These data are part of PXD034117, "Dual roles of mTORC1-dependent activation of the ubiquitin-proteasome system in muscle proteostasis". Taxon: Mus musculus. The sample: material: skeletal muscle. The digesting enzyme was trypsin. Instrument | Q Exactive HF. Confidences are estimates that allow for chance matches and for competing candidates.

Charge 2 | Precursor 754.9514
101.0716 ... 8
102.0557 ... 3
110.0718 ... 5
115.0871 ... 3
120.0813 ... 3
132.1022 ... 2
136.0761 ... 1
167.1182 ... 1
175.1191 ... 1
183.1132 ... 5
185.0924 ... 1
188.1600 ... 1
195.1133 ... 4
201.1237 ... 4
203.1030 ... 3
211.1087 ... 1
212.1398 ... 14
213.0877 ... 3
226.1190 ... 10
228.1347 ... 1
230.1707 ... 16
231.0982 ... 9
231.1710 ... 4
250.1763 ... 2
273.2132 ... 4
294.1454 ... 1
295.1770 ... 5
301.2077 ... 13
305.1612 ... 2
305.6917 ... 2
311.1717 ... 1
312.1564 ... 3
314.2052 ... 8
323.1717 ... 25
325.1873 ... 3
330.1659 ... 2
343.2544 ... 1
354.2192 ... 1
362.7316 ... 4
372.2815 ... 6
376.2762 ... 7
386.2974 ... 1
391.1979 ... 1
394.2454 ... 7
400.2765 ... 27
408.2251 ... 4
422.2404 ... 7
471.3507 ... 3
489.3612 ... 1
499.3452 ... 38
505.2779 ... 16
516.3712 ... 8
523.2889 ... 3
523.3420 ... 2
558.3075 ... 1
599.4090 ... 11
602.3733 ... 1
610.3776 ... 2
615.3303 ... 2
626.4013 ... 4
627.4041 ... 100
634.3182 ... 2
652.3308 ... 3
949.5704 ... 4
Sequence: [+229.1629]-AVVQPPQVTEVL
Est. probability: 0.99
Elemental formula: C66[13C]4H118N15[15N]O20 | Mass error: +4.6 ppm | Matched intensity: 73% | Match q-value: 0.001 | Species: Mus musculus | Neutral mass: 1507.888 Da | Order not shown by the fragments: P5-Q7, V8-E10
Fragment assignments: 132.1022 y1+, 231.1710 y2+, 301.2077 b1+, 400.2765 b2+, 499.3452 b3+, 627.4041 b4+, 949.5704 b7+, 610.3776 b4-NH3+, 273.2132 a1+, 372.2815 a2+, 471.3507 a3+, 599.4090 a4+, 167.1182 internal-PP-CO, 183.1132 internal-VT-H2O, 195.1133 internal-PP, 201.1237 internal-VT, 203.1030 internal-TE-CO, 213.0877 internal-TE-H2O, 226.1190 internal-QP, 228.1347 internal-VQ, 231.0982 internal-TE, 312.1564 internal-VTE-H2O, 323.1717 internal-QPP, 325.1873 internal-VQP, 330.1659 internal-VTE, 422.2404 internal-VQPP, 523.2889 internal-PPQVT, 652.3308 internal-PPQVTE, 101.0716 immonium Q, 102.0557 immonium E, 230.1707 intact tag